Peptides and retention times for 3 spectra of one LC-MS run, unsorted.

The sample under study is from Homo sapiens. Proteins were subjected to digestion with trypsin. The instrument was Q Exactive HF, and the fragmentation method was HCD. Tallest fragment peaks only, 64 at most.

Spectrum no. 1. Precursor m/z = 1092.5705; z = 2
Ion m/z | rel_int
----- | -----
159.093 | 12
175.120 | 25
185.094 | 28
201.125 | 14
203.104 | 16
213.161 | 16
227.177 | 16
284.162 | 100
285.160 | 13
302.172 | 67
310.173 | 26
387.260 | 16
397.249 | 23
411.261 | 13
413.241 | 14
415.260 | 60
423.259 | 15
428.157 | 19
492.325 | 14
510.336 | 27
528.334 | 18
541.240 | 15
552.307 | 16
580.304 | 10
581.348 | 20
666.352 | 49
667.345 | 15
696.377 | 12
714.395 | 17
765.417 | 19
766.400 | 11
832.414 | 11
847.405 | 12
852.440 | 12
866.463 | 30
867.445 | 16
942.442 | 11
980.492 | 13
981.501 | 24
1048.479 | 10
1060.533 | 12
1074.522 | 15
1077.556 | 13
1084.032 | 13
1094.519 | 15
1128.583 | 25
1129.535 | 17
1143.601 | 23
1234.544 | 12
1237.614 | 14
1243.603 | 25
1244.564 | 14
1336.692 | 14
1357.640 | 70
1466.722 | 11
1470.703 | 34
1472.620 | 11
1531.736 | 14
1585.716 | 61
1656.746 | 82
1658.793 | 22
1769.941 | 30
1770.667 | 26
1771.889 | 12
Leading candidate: TTVLLADINDFN(deam)TVNEIYK
Conf.: good, 85%
Runners-up: TTVLLADIN(deam)DFNTVNEIYK (speculative, 5%)
The doubt is over which residue is modified.
Fragment matches for the leading candidate:
| m/z | ion |
|---|---|
| 310.173 | y2 |
| 423.259 | y3 |
| 552.307 | y4 |
| 666.352 | y5 |
| 765.417 | y6 |
| 866.463 | y7 |
| 981.501 | y8 |
| 1243.603 | y10 |
| 1357.640 | y11 |
| 1470.703 | y12 |
| 1585.716 | y13 |
| 1656.746 | y14 |
| 203.104 | b2 |
| 302.172 | b3 |
| 415.260 | b4 |
| 528.334 | b5 |
| 714.395 | b7 |
| 185.094 | b2-H2O |
| 284.162 | b3-H2O |
| 397.249 | b4-H2O |
| 510.336 | b5-H2O |
| 387.260 | a4 |
| 1084.032 | precursor-NH3(2+) |
| 201.125 | internal TV |
| 213.161 | internal VL |
| 227.177 | internal LL |
| 413.241 | internal LLAD |
Eluted at 67.6 min

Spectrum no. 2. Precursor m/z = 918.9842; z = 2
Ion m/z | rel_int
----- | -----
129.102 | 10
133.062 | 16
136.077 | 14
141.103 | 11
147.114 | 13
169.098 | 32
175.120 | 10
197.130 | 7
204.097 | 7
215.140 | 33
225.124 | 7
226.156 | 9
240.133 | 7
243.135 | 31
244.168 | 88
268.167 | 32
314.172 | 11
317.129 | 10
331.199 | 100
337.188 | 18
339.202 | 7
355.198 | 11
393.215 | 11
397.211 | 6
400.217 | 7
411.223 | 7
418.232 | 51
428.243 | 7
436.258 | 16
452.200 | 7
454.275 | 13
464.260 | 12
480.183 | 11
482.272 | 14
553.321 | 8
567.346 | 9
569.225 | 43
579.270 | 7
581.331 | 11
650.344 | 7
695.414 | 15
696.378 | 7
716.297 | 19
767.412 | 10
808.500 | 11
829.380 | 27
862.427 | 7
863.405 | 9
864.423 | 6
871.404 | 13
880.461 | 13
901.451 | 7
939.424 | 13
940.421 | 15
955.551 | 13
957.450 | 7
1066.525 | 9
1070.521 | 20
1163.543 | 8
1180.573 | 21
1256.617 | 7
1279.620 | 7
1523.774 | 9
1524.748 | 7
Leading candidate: ELAPAVSVLQLFC(triox)SSPK
Conf.: good, 90%
Fragment matches:
| m/z | ion |
|---|---|
| 147.114 | y1 |
| 244.168 | y2 |
| 331.199 | y3 |
| 418.232 | y4 |
| 569.225 | y5 |
| 716.297 | y6 |
| 829.380 | y7 |
| 957.450 | y8 |
| 1070.521 | y9 |
| 1256.617 | y11 |
| 1523.774 | y14 |
| 243.135 | b2 |
| 314.172 | b3 |
| 411.223 | b4 |
| 482.272 | b5 |
| 581.331 | b6 |
| 129.102 | y1-H2O |
| 226.156 | y2-H2O |
| 400.217 | y4-H2O |
| 939.424 | y8-H2O |
| 940.421 | y8-NH3 |
| 225.124 | b2-H2O |
| 393.215 | b4-H2O |
| 464.260 | b5-H2O |
| 650.344 | b7-H2O |
| 215.140 | a2 |
| 141.103 | internal AP-CO |
| 169.098 | internal AP |
| 240.133 | internal APA |
| 268.167 | internal PAV |
| 339.202 | internal APAV |
| 355.198 | internal PAVS |
Eluted at 72.0 min

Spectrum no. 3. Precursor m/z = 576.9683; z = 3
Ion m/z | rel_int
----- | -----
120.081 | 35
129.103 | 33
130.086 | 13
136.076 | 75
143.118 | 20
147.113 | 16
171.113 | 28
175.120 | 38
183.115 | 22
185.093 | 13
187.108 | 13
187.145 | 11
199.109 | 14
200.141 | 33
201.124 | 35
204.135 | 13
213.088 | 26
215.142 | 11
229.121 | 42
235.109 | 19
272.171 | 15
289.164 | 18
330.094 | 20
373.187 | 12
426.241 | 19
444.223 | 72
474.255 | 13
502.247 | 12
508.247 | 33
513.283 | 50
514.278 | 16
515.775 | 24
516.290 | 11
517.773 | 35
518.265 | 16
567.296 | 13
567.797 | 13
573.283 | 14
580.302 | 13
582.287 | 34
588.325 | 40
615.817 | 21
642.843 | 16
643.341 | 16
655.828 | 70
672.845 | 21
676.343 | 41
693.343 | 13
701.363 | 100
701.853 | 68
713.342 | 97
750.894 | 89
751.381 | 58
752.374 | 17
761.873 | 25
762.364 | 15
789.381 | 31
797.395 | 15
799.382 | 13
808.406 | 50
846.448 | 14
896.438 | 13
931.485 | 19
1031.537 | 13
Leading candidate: LDVGNAEVK(me)LEEENR
Conf.: good, 85%
Fragment matches:
| m/z | ion |
|---|---|
| 175.120 | y1 |
| 289.164 | y2 |
| 789.381 | y6 |
| 931.485 | y7 |
| 515.775 | y8(2+) |
| 580.302 | y9(2+) |
| 615.817 | y10(2+) |
| 672.845 | y11(2+) |
| 701.363 | y12(2+) |
| 750.894 | y13(2+) |
| 808.406 | y14(2+) |
| 229.121 | b2 |
| 799.382 | y14-H2O(2+) |
| 201.124 | a2 |
Eluted at 22.2 min